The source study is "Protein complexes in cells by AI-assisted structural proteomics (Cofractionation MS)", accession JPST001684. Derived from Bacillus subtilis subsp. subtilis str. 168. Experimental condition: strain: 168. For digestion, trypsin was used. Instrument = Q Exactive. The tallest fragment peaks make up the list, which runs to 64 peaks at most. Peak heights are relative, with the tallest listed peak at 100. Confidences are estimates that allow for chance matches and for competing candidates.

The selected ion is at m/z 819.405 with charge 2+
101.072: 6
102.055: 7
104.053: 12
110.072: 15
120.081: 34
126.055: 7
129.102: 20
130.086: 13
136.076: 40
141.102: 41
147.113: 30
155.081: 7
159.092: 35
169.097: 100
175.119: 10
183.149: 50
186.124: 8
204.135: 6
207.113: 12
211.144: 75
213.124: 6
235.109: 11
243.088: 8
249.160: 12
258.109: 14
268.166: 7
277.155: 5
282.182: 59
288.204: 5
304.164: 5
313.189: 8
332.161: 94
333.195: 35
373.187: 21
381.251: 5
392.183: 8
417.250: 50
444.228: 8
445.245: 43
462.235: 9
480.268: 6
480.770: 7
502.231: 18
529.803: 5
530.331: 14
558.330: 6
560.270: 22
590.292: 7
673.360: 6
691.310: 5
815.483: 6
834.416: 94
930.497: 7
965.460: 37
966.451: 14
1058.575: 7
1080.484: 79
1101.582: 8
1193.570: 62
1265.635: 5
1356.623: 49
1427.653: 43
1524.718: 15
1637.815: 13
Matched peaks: 101.072 imm. Q; 102.055 imm. E; 104.053 imm. M; 120.081 imm. F; 129.102 y(1)-18; 130.086 y(1)-17; 136.076 imm. Y; 141.102 internal-PA-28; 147.113 y(1); 159.092 imm. W; 169.097 internal-PA; 183.149 a(2); 207.113 internal-AY-28; 211.144 b(2); 235.109 internal-AY; 249.160 internal-YI-28; 258.109 internal-QE; 277.155 internal-YI; 282.182 b(3); 332.161 internal-PAY; 333.195 y(2); 373.187 internal-PFQ; 392.183 internal-YID; 417.250 a(4); 444.228 y(3)-18; 445.245 b(4); 462.235 y(3); 502.231 internal-PFQE; 530.331 a(5); 558.330 b(5); 560.270 internal-PAYID; 590.292 y(4); 673.360 b(6); 691.310 internal-PAYIDM; 834.416 y(6); 965.460 y(7); 1080.484 y(8); 1193.570 y(9); 1356.623 y(10); 1427.653 y(11); 1524.718 y(12); 1637.815 precursor
Proposed sequence: LPAYIDMPFQEWK
ID confidence: 99%
Formula: C79H112N16O20S
Matched intensity: 89%
Bonds covered: 11 of 12
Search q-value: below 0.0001
Source protein: Uncharacterized protein YsmA (ysmA, P11469)
Protein positions: 3-15
Organism: Bacillus subtilis
Neutral mass: 1636.795 Da
Residues whose order the peaks leave open: P8-F9